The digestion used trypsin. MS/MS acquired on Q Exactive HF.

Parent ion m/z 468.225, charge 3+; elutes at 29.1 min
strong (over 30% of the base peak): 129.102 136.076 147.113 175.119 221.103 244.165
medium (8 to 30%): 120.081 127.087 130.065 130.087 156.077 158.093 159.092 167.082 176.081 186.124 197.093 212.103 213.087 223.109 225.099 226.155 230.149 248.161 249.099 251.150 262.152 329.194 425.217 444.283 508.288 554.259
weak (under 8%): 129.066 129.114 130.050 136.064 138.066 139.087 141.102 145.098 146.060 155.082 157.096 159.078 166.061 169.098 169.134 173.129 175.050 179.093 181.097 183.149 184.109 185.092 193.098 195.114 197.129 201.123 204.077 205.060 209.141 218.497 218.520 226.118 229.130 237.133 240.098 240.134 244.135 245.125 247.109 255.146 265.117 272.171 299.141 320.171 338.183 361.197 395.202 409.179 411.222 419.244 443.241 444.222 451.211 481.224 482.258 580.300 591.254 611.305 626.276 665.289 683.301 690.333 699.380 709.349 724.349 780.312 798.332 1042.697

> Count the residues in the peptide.
Residues: 12.

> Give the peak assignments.
175.119 is y1 | 262.152 is y2 | 425.217 is y3 | 554.259 is y4 | 683.301 is y5 | 798.332 is y6 | 251.150 is b2 | 338.183 is b3 | 508.288 is b5 | 158.093 is y1-NH3 | 245.125 is y2-NH3 | 665.289 is y5-H2O | 780.312 is y6-H2O | 320.171 is b3-H2O | 419.244 is b4-H2O | 395.202 is int(HSVA) | 129.114 is imm(R) | 136.076 is imm(Y)

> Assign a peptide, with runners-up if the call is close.
* LHSVAPDEEYSR (0.99)

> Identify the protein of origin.
Mannan endo-1,6-alpha-mannosidase C1198.07c (IFM60648_01030, A0ABQ0ZT92, Aspergillus lentulus), residues 318 to 329 (shared; other genes: 4).

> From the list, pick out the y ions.
y1, y2, y3, y4, y5 and y6.

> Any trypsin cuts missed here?
No missed cleavages.